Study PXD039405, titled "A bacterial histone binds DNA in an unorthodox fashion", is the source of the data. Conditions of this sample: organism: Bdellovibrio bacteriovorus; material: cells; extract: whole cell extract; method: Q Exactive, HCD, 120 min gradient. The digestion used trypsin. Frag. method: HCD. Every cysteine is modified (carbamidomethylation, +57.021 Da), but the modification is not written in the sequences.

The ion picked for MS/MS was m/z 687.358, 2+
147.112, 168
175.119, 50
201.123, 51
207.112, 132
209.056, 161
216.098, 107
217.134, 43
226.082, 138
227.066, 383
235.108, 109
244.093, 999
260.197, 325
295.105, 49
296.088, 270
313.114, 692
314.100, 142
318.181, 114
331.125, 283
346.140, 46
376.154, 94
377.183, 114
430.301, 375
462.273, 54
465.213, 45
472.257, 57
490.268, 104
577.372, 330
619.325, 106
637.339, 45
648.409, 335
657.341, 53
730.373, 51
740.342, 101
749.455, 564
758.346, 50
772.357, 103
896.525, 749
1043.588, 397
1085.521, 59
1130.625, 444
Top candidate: DQSFFTAFGILK
How sure: secure
Also possible: none
Modified residues: none
Calculated mass: 1372.7027 Da
Matched intensity: 81%
Backbone bonds with an ion: 9 of 11
Source protein: Adenylate cyclase, putative (cyaB, Q6MRJ8)
Residues: 468-479
Observed mass: 1372.701 Da
Residues the ladder does not order: D1-Q2, G9-I10
Fragment matches: [(147.112, "y(1)"), (207.112, "internal SF-CO"), (216.098, "a(2)"), (226.082, "b(2)-H2O"), (227.066, "b(2)-NH3"), (235.108, "internal SF"), (244.093, "b(2)"), (260.197, "y(2)"), (313.114, "b(3)-H2O"), (314.100, "b(3)-NH3"), (318.181, "internal FGI"), (331.125, "b(3)"), (377.183, "internal TAFG"), (430.301, "y(4)"), (577.372, "y(5)"), (648.409, "y(6)"), (749.455, "y(7)"), (896.525, "y(8)"), (1043.588, "y(9)"), (1130.625, "y(10)")]